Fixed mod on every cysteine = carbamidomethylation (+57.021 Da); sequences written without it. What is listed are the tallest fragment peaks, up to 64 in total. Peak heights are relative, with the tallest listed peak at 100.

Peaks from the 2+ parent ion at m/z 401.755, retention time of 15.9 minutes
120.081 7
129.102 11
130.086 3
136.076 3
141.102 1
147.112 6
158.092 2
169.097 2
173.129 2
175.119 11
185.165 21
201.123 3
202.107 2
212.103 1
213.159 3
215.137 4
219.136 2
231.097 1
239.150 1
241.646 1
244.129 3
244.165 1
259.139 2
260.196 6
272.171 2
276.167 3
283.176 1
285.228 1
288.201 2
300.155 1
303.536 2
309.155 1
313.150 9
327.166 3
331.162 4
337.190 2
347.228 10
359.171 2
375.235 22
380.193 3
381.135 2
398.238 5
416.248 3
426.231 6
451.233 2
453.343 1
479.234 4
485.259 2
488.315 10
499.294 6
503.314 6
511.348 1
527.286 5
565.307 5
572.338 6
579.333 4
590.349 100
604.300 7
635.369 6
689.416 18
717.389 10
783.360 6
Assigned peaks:
mz,ion
129.102,y1-18
130.086,y1-17
147.112,y1
173.129,int. SL-28
185.165,a2
201.123,int. SL
213.159,b2
215.137,y4-17^2
244.129,int. VSG
260.196,y2
331.162,int. SGVS
347.228,y3
503.314,y5
572.338,y6-18
590.349,y6
689.416,y7
Possible sequences:
1. LVSGVSLK (confidence 99%)
Formula: C36H67N9O11
Matched intensity: 53%
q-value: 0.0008
Species: Chlamydomonas reinhardtii
Residues whose order the peaks leave open: G4-V5
Likely co-fragmented peptide: GKPAPNFIVTR (3+, m/z 400.57): y1 175.119, y2 276.167, b3 283.176, y3 375.235, y4 488.315, b6 565.307

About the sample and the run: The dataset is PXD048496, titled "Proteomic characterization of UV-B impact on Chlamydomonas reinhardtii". Species: Chlamydomonas reinhardtii. The sample: material: cells, membrane-enriched pellet; treatment: UV-B; time: 16 h; medium: High Salt Medium. Proteins were cut into peptides with trypsin. Measured on Q Exactive HF.